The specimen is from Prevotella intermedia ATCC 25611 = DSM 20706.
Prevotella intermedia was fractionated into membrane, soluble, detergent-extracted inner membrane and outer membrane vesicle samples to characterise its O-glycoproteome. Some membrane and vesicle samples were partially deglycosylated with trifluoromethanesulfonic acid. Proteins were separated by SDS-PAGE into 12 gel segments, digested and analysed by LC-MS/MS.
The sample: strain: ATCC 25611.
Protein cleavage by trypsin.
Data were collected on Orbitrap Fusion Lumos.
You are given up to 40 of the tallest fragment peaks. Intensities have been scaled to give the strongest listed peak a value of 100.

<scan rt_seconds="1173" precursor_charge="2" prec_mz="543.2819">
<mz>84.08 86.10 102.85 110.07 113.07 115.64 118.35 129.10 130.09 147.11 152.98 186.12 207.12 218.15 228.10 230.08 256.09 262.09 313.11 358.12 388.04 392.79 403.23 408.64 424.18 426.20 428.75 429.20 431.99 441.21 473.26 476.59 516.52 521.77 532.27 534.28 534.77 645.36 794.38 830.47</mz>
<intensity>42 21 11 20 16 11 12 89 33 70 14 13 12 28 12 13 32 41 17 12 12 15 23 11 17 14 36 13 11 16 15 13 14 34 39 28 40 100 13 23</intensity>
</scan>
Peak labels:
147.11,y1 +K
218.15,y2 +A
403.23,y4 +NA
532.27,y5 +E
645.36,y6 +I
830.47,y8 +GK
473.26,y9++ +D
256.09,b2 +[Delta:H(2)C(2)]-ND
313.11,b3 +G
441.21,b4 +K
129.10,y1-H2O
130.09,y1-NH3
424.18,b4-NH3
426.20,b8-NH3++
113.07,a1
228.10,a2
534.28,parent-H2O++
534.77,parent-NH3++
186.12,internal GK
84.08,immonium K-NH3
86.10,immonium L/I
ID: [Delta:H(2)C(2)]-NDGKIENAAK, probability 90%
Monoisotopic mass: 1084.5513 Da; Error: -1.9 ppm; Intensity explained: 68%; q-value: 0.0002; Neutral mass: 1084.549 Da; Order not shown by the fragments: N7-A8